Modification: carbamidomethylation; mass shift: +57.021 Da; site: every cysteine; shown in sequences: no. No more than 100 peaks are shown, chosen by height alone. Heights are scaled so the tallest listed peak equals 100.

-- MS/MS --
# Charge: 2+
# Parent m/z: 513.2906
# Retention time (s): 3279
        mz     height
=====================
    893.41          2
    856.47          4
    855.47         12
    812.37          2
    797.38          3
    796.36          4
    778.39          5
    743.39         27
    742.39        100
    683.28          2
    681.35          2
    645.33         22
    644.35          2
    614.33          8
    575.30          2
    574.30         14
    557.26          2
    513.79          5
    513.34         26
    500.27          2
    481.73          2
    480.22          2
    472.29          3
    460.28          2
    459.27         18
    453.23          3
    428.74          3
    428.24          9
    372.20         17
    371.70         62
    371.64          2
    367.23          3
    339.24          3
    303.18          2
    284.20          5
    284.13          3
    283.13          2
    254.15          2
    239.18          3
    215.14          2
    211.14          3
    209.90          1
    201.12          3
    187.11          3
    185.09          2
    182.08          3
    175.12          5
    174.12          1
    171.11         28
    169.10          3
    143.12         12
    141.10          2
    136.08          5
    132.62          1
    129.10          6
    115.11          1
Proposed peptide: AVLPADGVQR - 99%
PTMs: none; Molecular formula: C44H76N14O14; Calculated monoisotopic mass: 1024.5665 Da; Mass error: +0.1 ppm; Backbone bonds with an ion: 7 of 9; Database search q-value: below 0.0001; Source protein: cGMP-dependent protein kinase egl-4 (egl-4, O76360); Taxon: Caenorhabditis elegans; Measured neutral mass: 1024.567 Da; Order not shown by the fragments: A1-V2, G7-V8
Annotation: 141.10 is internal PA-CO | 143.12 is a2 | 169.10 is internal PA | 171.11 is b2 | 175.12 is y1 | 211.14 is internal LP | 284.13 is internal PAD | 284.20 is b3 | 303.18 is y2 | 371.70 is y7++ | 372.20 is y7++ isotope | 428.24 is y8++ | 428.74 is y8++ isotope | 459.27 is y4 | 460.28 is y4 isotope | 557.26 is y5-NH3 | 574.30 is y5 | 575.30 is y5 isotope | 645.33 is y6 | 742.39 is y7 | 743.39 is y7 isotope | 855.47 is y8 | 856.47 is y8 isotope

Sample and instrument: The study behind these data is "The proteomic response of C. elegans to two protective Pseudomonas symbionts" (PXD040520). The origin of the sample is Caenorhabditis elegans. Sample details: material: whole body; genotype: wild type; treatment: Escherichia coli OP50 (control); time: 12 h post L4 (young adult); medium: peptone-free medium plates. The peptides result from digestion with trypsin. Instrument: Orbitrap Fusion Lumos (fragmentation by HCD).